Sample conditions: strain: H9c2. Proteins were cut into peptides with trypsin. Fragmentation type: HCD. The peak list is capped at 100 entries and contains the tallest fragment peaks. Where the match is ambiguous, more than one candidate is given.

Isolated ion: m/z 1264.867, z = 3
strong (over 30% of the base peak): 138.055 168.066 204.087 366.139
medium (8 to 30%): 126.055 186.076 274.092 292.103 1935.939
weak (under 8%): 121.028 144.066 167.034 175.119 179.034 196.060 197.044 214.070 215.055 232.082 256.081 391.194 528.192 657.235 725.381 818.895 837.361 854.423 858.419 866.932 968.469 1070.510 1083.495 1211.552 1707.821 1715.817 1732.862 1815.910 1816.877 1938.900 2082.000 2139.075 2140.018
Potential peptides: {"LDAPTNLQFVN(+2059.73)ETDR": "90%"}
PTMs: an N-glycan of composition HexNAc4Hex5Fuc1NeuAc1 on N11 | Theoretical neutral mass: 3791.5777 Da | Stretches of unproven order: L1-L7, Q8-E12, T13-D14
Annotated peaks:
175.119 y1+
391.194 y3+
725.381 b7+
138.055 HexNAc fragment oxonium
144.066 HexNAc fragment oxonium
168.066 HexNAc-2H2O oxonium
186.076 HexNAc-H2O oxonium
204.087 HexNAc oxonium
274.092 NeuAc-H2O oxonium
292.103 NeuAc oxonium
366.139 HexHexNAc oxonium
528.192 Hex2HexNAc oxonium
657.235 HexHexNAcNeuAc oxonium
866.932 Y0++
968.469 Y1++
1732.862 Y0+
1935.939 Y1+
2082.000 Y1+Fuc+